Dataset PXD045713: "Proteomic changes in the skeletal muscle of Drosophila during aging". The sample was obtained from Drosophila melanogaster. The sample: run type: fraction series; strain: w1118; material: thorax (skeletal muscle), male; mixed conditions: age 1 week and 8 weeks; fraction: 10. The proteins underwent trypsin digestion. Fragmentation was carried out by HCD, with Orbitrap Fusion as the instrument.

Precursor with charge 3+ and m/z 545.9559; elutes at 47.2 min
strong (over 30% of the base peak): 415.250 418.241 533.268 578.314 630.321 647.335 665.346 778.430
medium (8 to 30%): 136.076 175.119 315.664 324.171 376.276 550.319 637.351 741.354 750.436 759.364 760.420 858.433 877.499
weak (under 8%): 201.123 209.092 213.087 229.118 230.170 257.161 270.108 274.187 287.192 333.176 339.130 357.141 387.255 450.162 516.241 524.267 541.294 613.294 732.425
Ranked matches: {"[+229.1629]-GQYSLVEPDGSVR": "99%"}
Mods: a TMT 6/10/11-plex tag on the N-terminus; Chemical formula: C68[13C]4H115N18[15N]O24; Monoisotopic mass: 1634.8467 Da; Precursor error: -0.5 ppm; Backbone bonds with an ion: 11 of 12; Source protein: GEO11286p1 (CG7072, Q5U126); Precursor neutral mass: 1634.846 Da; Order not shown by the fragments: G10-S11
Peak annotations: b4 = 665.346, y6 = 630.321, y4 = 418.241, b5 = 778.430, b4-H2O = 647.335, b2 = 415.250, b3 = 578.314, y5 = 533.268, a5 = 750.436, y7 = 759.364, y1 = 175.119, a4 = 637.351, y8 = 858.433, immonium Y = 136.076, a3 = 550.319, y6++ = 315.664, b5-H2O = 760.420, y7-H2O = 741.354, b6 = 877.499, intact tag = 230.170, y6-NH3 = 613.294, a2 = 387.255, b1 = 287.192, internal-SL = 201.123, internal-PDGS = 357.141, internal-PD = 213.087, y2-NH3 = 257.161, y5-NH3 = 516.241, internal-PDG = 270.108, y2 = 274.187, internal-VE = 229.118